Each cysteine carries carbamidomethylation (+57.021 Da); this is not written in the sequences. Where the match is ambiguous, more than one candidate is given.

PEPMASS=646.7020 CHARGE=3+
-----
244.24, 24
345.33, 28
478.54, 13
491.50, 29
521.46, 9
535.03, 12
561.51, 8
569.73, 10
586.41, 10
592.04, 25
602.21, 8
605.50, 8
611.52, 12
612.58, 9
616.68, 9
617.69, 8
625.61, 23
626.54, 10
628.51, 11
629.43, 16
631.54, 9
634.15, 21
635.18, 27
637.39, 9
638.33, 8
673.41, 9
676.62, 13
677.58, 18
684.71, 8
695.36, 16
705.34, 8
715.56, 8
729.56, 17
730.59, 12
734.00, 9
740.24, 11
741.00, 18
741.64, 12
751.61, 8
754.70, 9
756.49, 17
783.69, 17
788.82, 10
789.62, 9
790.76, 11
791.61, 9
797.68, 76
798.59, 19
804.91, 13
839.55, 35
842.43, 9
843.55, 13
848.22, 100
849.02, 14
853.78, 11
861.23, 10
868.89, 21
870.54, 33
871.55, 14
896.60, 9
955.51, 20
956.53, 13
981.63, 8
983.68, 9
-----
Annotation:
244.24 y2
345.33 y3
478.54 b9²⁺
535.03 b10²⁺
586.41 y5
592.04 b11²⁺
695.36 b7-H2O
741.00 b14²⁺
756.49 y7
797.68 b15²⁺
842.43 b8
848.22 b16²⁺
870.54 y8
871.55 y8+i
896.60 b17²⁺
955.51 b9
956.53 b9+i
983.68 y9
Putative peptide: AKGDILDEIINLGQLTPK
P(correct): 99%
Modified residues: none | Molecular formula: C86H148N22O28 | Calculated monoisotopic mass: 1937.0833 Da | Mass error: +0.4 ppm | Matched intensity: 43% | Bonds covered: 9 of 17 | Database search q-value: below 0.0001 | Stretches of unproven order: A1-E8, L12-G13

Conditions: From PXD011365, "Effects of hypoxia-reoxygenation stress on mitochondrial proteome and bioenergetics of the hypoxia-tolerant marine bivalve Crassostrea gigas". Sampled organism(s): Magallana gigas. Recorded for this sample: material: gill mitochondria; extract: phosphoprotein-enriched mitochondrial proteins. The protease used was trypsin. Fragment tolerance: 0.5 m/z.